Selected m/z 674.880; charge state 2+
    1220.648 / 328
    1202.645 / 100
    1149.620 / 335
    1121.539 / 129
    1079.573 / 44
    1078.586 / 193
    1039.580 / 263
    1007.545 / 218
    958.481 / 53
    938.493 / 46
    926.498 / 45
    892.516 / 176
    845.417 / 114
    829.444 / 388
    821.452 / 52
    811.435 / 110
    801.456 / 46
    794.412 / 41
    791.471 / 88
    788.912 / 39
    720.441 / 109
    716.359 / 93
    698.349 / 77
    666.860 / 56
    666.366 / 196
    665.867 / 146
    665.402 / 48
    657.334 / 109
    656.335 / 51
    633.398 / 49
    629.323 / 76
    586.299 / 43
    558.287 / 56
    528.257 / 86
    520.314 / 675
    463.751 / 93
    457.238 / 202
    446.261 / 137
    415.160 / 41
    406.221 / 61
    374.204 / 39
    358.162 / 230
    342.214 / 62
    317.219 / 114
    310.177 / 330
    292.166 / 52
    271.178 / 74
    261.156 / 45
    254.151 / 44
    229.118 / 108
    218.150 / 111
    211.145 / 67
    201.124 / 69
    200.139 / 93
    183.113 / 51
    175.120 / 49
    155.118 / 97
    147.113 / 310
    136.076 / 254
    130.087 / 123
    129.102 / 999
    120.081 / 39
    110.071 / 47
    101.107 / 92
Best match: KAAADTASLPLYK 0.99
Modifications: none; Formula: C61H101N15O19; Monoisotopic mass: 1347.7398 Da; Bond coverage: 12 of 12; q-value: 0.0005; Protein: Enolase (eno, Q6M075); Position in protein: 122-134; Organism: Methanococcus maripaludis; Observed mass: 1347.745 Da; Termini: one end was not made by the enzyme; Order taken from the database: none
Assigned peaks:
    1220.648 / 328 [y12]
    1202.645 / 100 [b12]
    1149.620 / 335 [y11]
    1121.539 / 129 [n/a]
    1079.573 / 44 [n/a]
    1078.586 / 193 [y10]
    1039.580 / 263 [b11]
    1007.545 / 218 [y9]
    958.481 / 53 [n/a]
    938.493 / 46 [n/a]
    926.498 / 45 [b10]
    892.516 / 176 [y8]
    845.417 / 114 [n/a]
    829.444 / 388 [b9]
    821.452 / 52 [n/a]
    811.435 / 110 [b9-H2O]
    801.456 / 46 [n/a]
    794.412 / 41 [n/a]
    791.471 / 88 [y7]
    788.912 / 39 [n/a]
    720.441 / 109 [n/a]
    716.359 / 93 [b8]
    698.349 / 77 [b8-H2O]
    666.860 / 56 [n/a]
    666.366 / 196 [p-NH3^2+]
    665.867 / 146 [p-H2O^2+]
    665.402 / 48 [n/a]
    657.334 / 109 [n/a]
    656.335 / 51 [n/a]
    633.398 / 49 [y5]
    629.323 / 76 [b7]
    586.299 / 43 [n/a]
    558.287 / 56 [b6]
    528.257 / 86 [n/a]
    520.314 / 675 [y4]
    463.751 / 93 [b10^2+]
    457.238 / 202 [b5]
    446.261 / 137 [n/a]
    415.160 / 41 [n/a]
    406.221 / 61 [b9-H2O^2+]
    374.204 / 39 [n/a]
    358.162 / 230 [n/a]
    342.214 / 62 [b4]
    317.219 / 114 [n/a]
    310.177 / 330 [y2]
    292.166 / 52 [y2-H2O]
    271.178 / 74 [b3]
    261.156 / 45 [n/a]
    254.151 / 44 [b3-NH3]
    229.118 / 108 [n/a]
    218.150 / 111 [n/a]
    211.145 / 67 [int LP]
    201.124 / 69 [int SL]
    200.139 / 93 [b2]
    183.113 / 51 [b2-NH3]
    175.120 / 49 [n/a]
    155.118 / 97 [n/a]
    147.113 / 310 [y1]
    136.076 / 254 [Y immonium]
    130.087 / 123 [y1-NH3]
    129.102 / 999 [y1-H2O]
    120.081 / 39 [n/a]
    110.071 / 47 [n/a]
    101.107 / 92 [a1]

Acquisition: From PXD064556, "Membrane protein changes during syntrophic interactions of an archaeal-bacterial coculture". Organisms in this study: Nitratidesulfovibrio vulgaris str. Hildenborough and Methanococcus maripaludis S2. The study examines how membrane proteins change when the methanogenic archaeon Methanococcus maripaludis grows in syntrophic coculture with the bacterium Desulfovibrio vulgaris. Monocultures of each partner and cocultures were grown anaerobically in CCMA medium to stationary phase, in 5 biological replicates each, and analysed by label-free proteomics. Proteins were cut into peptides with trypsin. MS/MS on Orbitrap Exploris 480, fragmentation by HCD.